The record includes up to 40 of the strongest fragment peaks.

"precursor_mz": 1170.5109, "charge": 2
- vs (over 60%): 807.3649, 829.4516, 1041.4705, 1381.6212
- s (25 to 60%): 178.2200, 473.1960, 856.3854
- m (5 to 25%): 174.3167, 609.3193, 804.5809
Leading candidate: SEQQVEEEPGWPHPQSC(cam)STK (0.60)
Measured neutral mass: 2339.007 Da
Fragment annotation: 473.1960: b4, 807.3649: y7, 1041.4705: y9, 1381.6212: y12

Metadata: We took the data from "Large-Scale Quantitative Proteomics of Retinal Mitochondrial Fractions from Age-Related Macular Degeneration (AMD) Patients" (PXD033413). The sample was taken from Homo sapiens. The sample: material: retinal pigment epithelium, organelle-enriched fraction; clinical group: early AMD (Minnesota Grading System stage 2). Enzymatic digestion was performed using trypsin. Tandem mass spectra were obtained on Orbitrap Fusion Lumos.